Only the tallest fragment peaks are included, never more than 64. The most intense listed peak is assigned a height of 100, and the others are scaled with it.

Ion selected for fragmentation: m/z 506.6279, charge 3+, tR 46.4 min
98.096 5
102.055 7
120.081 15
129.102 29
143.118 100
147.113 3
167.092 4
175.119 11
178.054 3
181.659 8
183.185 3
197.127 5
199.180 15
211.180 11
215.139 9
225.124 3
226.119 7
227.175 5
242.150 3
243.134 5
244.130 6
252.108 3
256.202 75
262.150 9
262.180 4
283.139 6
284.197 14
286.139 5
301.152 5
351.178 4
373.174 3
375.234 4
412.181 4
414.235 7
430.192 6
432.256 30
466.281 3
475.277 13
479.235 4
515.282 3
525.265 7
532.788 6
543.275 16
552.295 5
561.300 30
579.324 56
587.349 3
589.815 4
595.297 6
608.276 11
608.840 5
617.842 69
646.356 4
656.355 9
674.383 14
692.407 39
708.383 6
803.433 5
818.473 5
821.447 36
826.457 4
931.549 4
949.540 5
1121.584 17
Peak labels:
| m/z | ion |
|---|---|
| 175.119 | y1 +R |
| 262.150 | y2 +S |
| 375.234 | y3 +I |
| 432.256 | y4 +G |
| 579.324 | y5 +F |
| 692.407 | y6 +I |
| 821.447 | y7 +E |
| 949.540 | y8 +K |
| 475.277 | y8^2+ |
| 532.788 | y9^2+ +D |
| 1121.584 | y10 +G |
| 561.300 | y10^2+ |
| 617.842 | y11^2+ +I |
| 674.383 | y12^2+ +I |
| 284.197 | b2 +(cam)-LI |
| 826.457 | b7 |
| 803.433 | y7-18 |
| 552.295 | y10-18^2+ |
| 608.840 | y11-18^2+ |
| 143.118 | a1 |
| 256.202 | a2 |
| 199.180 | internal II-28 |
| 215.139 | internal EI-28 |
| 225.124 | internal EI-18 |
| 227.175 | internal II |
| 243.134 | internal EI |
| 244.130 | internal DK |
| 286.139 | internal IGD |
| 301.152 | internal GDK |
| 373.174 | internal DKE |
| 414.235 | internal IGDK |
| 430.192 | internal GDKE |
| 102.055 | imm. E |
| 120.081 | imm. F |
Peptide: (cam)-LIIGDKEIFGISR
Match confidence: 0.85
Elemental formula: C69H116N18O20
Bond coverage: 12 of 12
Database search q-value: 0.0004
Protein: Bifunctional ligase/repressor BirA (birA, P06709)
Location: 278-290
Protein's organism: Escherichia coli

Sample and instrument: Organism(s): Mus musculus. Experimental condition: material: keratinocytes; genotype: Cre-inducible TurboID-MAP3K1 transgenic. Proteins were subjected to digestion with trypsin. MS instrument: Orbitrap Eclipse | fragmentation: HCD.